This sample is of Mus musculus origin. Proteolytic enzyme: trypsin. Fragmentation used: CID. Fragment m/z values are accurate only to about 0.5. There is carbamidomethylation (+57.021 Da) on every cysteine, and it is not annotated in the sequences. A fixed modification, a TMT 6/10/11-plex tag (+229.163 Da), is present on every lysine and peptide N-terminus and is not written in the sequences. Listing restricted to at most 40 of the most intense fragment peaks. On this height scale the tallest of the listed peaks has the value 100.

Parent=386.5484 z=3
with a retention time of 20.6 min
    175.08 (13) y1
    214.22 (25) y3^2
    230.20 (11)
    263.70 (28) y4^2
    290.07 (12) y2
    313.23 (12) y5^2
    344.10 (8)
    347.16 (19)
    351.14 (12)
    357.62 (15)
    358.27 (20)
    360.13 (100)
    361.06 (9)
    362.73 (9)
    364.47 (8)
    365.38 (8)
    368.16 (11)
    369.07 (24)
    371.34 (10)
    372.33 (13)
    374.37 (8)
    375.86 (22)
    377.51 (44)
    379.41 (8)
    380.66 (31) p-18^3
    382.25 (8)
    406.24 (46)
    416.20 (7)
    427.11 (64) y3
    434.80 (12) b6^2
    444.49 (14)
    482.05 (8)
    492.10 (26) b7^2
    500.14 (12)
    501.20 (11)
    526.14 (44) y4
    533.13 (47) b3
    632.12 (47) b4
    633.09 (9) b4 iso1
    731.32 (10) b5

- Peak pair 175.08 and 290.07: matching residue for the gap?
  Observed difference: 114.99. Matching residue: aspartate (D). Residue mass: 115.03.

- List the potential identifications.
  MTAVVHDR
Confidence: very strong
Runners-up: none

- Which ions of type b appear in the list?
  b3, b4, b5, b6 and b7.